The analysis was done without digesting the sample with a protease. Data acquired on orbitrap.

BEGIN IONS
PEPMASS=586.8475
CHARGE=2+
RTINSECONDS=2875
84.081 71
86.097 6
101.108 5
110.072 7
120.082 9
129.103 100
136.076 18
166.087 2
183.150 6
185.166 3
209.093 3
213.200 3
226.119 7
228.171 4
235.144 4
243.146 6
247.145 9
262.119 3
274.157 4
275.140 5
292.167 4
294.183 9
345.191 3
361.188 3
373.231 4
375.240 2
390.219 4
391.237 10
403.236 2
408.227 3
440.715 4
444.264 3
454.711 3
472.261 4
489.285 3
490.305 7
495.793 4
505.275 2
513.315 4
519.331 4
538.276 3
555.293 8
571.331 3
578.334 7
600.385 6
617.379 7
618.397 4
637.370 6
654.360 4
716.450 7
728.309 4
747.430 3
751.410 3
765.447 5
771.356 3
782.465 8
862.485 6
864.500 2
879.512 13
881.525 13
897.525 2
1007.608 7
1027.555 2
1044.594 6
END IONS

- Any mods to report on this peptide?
  No, none to report.

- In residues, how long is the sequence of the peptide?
  The peptide has 9 residues.

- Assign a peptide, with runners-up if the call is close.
  KYVKVFNKF (confidence 0.99)

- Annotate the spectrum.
  84.08 = immonium K-NH3 | 101.11 = a(1) | 120.08 = immonium F | 136.08 = immonium Y | 166.09 = y(1) | 274.16 = b(2)-H2O | 275.14 = b(2)-NH3 | 292.17 = b(2) | 294.18 = y(2) | 361.19 = internal VFN | 373.23 = b(3)-H2O | 375.24 = internal KVF | 390.22 = y(3)-H2O | 391.24 = b(3) | 408.23 = y(3) | 489.29 = internal KVFN | 490.31 = internal YVKV | 495.79 = b(8)-NH3 2+ | 519.33 = b(4) | 538.28 = y(4)-NH3 | 555.29 = y(4) | 578.33 = precursor-NH3 2+ | 600.39 = b(5)-H2O | 618.40 = b(5) | 654.36 = y(5) | 782.47 = y(6) | 862.49 = b(7)-NH3 | 864.50 = y(7)-NH3 | 879.51 = b(7) | 881.53 = y(7) | 1007.61 = b(8) | 1027.56 = y(8)-NH3 | 1044.59 = y(8)

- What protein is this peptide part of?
  Zinc finger protein 675 (ZNF675, Q8TD23), residues 148 to 156.

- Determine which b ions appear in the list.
  b2, b3, b4, b5, b7 and b8.

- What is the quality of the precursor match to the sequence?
  Compared with the calculated m/z (586.8450), the error amounts to +4.3 ppm.

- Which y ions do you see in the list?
  y1, y2, y3, y4, y5, y6, y7 and y8.